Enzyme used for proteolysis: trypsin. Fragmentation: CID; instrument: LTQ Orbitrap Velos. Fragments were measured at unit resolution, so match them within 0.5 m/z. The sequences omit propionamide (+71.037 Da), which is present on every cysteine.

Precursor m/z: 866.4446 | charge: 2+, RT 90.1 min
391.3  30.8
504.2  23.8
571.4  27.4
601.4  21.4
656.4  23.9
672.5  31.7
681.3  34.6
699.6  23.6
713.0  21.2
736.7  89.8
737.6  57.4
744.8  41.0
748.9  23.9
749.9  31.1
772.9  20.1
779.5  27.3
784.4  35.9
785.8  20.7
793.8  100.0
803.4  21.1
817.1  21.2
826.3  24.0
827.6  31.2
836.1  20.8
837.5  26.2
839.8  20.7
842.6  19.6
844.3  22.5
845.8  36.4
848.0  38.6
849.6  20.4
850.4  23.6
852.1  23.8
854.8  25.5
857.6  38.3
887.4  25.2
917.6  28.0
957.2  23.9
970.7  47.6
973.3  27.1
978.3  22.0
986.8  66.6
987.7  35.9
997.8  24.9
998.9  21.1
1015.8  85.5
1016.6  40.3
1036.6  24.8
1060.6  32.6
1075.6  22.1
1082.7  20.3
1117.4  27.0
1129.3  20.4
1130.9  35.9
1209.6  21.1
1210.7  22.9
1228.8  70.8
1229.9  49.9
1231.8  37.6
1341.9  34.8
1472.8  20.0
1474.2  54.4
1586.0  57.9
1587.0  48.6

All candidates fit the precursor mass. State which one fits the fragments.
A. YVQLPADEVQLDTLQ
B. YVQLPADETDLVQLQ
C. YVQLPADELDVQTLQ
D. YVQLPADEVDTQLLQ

Answer: D

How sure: 0.99
Peak assignments:
| m/z | ion |
|---|---|
| 1060.6 | y9+ |
| 1228.8 | y11+ |
| 1341.9 | y12+ |
| 391.3 | b3+ |
| 601.4 | b5+ |
| 672.5 | b6+ |
| 1015.8 | b9+ |
| 1231.8 | b11+ |
| 1472.8 | b13+ |
| 1586.0 | b14+ |
| 699.6 | y6-H2O+ |
| 1210.7 | y11-H2O+ |
| 857.6 | precursor-H2O++ |
| 1016.6 | b9+ iso1 |
| 1229.9 | y11+ iso1 |
| 1587.0 | b14+ iso1 |